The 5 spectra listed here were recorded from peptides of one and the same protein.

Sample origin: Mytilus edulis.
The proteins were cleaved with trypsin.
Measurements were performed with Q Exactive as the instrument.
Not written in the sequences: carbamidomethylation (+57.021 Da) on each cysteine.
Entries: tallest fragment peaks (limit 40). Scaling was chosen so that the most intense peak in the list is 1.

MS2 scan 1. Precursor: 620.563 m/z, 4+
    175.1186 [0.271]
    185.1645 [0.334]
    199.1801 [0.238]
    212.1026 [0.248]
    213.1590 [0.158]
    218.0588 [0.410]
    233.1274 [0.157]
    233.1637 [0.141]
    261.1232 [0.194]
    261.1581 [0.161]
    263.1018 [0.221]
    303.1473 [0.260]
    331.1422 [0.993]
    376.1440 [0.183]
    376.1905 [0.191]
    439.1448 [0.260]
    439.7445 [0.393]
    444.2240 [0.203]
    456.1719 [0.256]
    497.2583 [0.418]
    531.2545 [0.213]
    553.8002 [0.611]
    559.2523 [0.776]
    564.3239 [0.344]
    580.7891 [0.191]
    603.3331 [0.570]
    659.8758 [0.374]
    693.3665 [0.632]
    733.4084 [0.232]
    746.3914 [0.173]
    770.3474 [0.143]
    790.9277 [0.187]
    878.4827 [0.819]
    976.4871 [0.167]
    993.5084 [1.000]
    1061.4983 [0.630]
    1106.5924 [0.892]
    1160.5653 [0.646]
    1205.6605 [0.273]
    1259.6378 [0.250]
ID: CGILDPNEDFLVIDGKEFNKR
Assignment confidence: high
Alternatives: -
Annotated peaks: 993.5084 (y8), 331.1422 (b3), 1106.5924 (y9), 878.4827 (y7), 559.2523 (b5), 693.3665 (y5), 553.8002 (y9 2+), 603.3331 (y10 2+), 497.2583 (y8 2+), 218.0588 (b2), 439.7445 (y7 2+), 659.8758 (y11 2+), 564.3239 (y4), 185.1645 (internal-LV-CO), 1205.6605 (y10), 175.1186 (y1), 303.1473 (a3), 456.1719 (internal-DPNE), 212.1026 (internal-PN), 733.4084 (y12 2+), 263.1018 (internal-DF), 531.2545 (a5), 444.2240 (b4), 790.9277 (y13 2+), 976.4871 (y8-NH3), 261.1581 (internal-FL), 213.1590 (internal-LV), 770.3474 (b7), 233.1637 (internal-FL-CO)

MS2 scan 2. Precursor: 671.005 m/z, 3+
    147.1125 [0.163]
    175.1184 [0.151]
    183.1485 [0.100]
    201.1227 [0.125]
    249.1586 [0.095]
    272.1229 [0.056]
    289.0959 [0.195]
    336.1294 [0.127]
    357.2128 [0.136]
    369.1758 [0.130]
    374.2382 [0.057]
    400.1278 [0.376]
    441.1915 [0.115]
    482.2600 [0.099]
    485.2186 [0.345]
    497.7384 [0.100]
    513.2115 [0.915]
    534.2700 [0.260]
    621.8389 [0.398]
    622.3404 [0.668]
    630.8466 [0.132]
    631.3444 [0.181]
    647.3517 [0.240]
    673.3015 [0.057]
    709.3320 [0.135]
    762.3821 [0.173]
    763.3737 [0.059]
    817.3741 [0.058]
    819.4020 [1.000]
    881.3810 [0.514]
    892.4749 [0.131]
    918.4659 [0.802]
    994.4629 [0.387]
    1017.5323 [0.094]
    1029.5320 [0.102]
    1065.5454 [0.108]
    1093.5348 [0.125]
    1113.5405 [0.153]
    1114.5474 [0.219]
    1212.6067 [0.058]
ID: DM(ox)HIPVGDLVVGDICQVK
Assignment confidence: high
Alternatives: -
Annotated peaks: 819.4020 (y7), 513.2115 (b4), 918.4659 (y8), 881.3810 (b8), 994.4629 (b9), 400.1278 (b3), 485.2186 (a4), 534.2700 (y4), 647.3517 (y5), 289.0959 (internal-CQ), 762.3821 (y6), 147.1125 (y1), 357.2128 (y3-NH3), 709.3320 (b6), 369.1758 (internal-PVGD), 336.1294 (b3-CH4SO), 1093.5348 (b10), 441.1915 (b8 2+), 1029.5320 (b10-CH4SO), 497.7384 (b9 2+), 482.2600 (internal-PVGDL), 1017.5323 (y9), 374.2382 (y3), 272.1229 (internal-VGD)

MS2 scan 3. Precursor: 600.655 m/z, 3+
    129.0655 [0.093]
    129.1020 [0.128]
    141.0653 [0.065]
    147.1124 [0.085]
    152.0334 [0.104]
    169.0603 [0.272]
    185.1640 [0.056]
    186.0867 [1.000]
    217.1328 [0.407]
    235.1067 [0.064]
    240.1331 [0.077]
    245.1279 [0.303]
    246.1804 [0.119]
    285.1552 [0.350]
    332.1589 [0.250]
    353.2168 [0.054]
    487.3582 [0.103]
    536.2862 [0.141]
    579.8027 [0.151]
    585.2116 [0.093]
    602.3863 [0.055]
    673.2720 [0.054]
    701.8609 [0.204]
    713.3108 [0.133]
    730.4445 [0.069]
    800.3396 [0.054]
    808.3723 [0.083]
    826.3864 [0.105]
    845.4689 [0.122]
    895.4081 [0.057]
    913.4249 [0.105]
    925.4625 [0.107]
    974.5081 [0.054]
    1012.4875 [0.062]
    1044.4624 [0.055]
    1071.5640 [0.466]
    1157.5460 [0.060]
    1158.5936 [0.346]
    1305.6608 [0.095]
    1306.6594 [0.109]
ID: GQVLPFSPEDQDKIVK
Assignment confidence: high
Alternatives: -
Annotated peaks: 186.0867 (b2), 1071.5640 (y9), 217.1328 (internal-PF-CO), 285.1552 (b3), 1158.5936 (y10), 245.1279 (internal-PF), 169.0603 (b2-NH3), 332.1589 (internal-PFS), 701.8609 (y12 2+), 579.8027 (y10 2+), 536.2862 (y9 2+), 713.3108 (internal-PEDQDK), 129.1020 (y1-H2O), 845.4689 (y7), 246.1804 (y2), 1306.6594 (y11 iso1), 487.3582 (y4), 1305.6608 (y11), 585.2116 (internal-PEDQD), 147.1124 (y1), 730.4445 (y6), 235.1067 (internal-FS), 602.3863 (y5), 974.5081 (y8)

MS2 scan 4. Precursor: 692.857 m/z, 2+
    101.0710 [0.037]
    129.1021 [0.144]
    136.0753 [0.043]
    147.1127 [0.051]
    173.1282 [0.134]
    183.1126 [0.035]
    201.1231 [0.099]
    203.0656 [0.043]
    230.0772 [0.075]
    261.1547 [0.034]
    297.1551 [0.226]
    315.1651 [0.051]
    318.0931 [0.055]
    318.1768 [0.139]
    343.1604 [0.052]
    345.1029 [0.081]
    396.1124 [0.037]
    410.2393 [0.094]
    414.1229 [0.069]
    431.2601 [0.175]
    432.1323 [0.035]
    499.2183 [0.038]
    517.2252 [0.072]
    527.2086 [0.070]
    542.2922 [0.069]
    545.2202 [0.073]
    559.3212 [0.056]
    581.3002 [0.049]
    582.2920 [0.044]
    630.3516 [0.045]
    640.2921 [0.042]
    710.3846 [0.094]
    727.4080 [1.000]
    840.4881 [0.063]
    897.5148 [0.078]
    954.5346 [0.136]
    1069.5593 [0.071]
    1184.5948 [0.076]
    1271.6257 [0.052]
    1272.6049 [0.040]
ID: LSDDGGLPAQLGNK
Assignment confidence: high
Alternatives: -
Annotated peaks: 727.4080 (y7), 297.1551 (internal-PAQ), 431.2601 (y4), 129.1021 (y1-H2O), 318.1768 (y3), 954.5346 (y10), 173.1282 (a2), 201.1231 (b2), 410.2393 (internal-LPAQ), 710.3846 (y7-NH3), 345.1029 (internal-DDGG), 897.5148 (y9), 1184.5948 (y12), 230.0772 (internal-DGG), 545.2202 (b6), 517.2252 (a6), 1069.5593 (y11), 527.2086 (b6-H2O), 542.2922 (y5-NH3), 840.4881 (y8), 559.3212 (y5), 318.0931 (internal-SDD), 1271.6257 (y13), 343.1604 (internal-DGGL), 147.1127 (y1), 581.3002 (internal-PAQLGN), 630.3516 (y6), 203.0656 (internal-SD), 640.2921 (b7-H2O), 101.0710 (immonium Q), 183.1126 (b2-H2O), 261.1547 (y2)

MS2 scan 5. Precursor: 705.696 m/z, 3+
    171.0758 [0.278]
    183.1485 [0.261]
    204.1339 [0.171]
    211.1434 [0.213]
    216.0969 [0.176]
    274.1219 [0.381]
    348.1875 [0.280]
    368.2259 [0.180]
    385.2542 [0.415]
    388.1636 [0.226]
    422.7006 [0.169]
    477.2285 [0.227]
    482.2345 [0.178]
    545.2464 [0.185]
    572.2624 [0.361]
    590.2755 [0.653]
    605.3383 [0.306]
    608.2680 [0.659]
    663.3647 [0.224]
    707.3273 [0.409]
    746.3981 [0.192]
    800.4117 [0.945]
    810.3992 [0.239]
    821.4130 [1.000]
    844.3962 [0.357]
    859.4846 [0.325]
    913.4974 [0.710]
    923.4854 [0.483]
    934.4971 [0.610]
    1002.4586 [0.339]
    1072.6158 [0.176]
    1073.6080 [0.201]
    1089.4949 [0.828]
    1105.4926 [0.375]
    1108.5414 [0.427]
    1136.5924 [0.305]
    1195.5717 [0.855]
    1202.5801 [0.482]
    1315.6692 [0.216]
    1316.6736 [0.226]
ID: KGESTSPILLSGTHVMEGSGK
Assignment confidence: high
Alternatives: -
Annotated peaks: 800.4117 (b8), 1089.4949 (y11), 913.4974 (b9), 608.2680 (y6), 590.2755 (b6), 1202.5801 (y12), 572.2624 (b6-H2O), 844.3962 (y8), 1002.4586 (y10), 348.1875 (y4), 183.1485 (internal-PI-CO), 477.2285 (y5), 1316.6736 (y13 iso1), 1315.6692 (y13), 211.1434 (internal-PI), 545.2464 (y11 2+), 204.1339 (y2), 422.7006 (y8 2+)

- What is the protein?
  Calcium-transporting ATPase (MEDL_42042, A0A8S3TCB2).

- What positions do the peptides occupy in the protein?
  DMHIPVGDLVVGDICQVK (187-204), KGESTSPILLSGTHVMEGSGK (237-257), LSDDGGLPAQLGNK (540-553), GQVLPFSPEDQDKIVK (627-642), CGILDPNEDFLVIDGKEFNKR (740-760).

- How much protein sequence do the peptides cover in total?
  They cover 9% of the protein, 90 of its 972 residues.